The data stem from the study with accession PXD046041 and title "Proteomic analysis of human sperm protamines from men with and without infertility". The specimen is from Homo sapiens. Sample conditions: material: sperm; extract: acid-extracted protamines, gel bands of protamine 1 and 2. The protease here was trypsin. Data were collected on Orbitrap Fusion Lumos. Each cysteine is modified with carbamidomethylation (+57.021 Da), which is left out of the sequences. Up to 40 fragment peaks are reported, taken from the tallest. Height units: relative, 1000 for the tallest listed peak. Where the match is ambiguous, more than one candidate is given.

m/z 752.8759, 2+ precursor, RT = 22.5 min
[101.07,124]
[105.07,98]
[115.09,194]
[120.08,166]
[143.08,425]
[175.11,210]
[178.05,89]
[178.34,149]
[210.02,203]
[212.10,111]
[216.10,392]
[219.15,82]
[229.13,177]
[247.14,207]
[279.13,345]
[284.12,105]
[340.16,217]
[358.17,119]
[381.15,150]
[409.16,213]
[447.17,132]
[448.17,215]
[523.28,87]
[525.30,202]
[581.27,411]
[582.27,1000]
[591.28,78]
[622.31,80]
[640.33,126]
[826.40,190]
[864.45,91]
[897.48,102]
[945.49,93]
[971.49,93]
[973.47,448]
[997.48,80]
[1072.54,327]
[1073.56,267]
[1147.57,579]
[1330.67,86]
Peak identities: y2+ +VG at 175.11 | y7+ at 864.45 | y10+ +PGE at 1147.57 | b2+ +AA at 143.08 | b4+ +SQ at 358.17 | b10+ at 997.48 | b3-H2O+ at 212.10 | b4-H2O+ at 340.16 | a2+ at 115.09 | internal PGE at 284.12 | internal PGELK at 525.30 | internal PGELKD at 640.33 | Q immonium at 101.07 | F immonium at 120.08
Ranking: {"AASQPGELKDWFVG": "85%"}
Mods: none | Elemental formula: C69H101N17O21 | Mass error: +1.0 ppm | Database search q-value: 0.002 | From protein: Carboxypeptidase E (CPE, P16870) | Specificity: one end was not made by the enzyme | Order not shown by the fragments: S3-Q4, P5-E7, L8-D10, W11-F12, V13-G14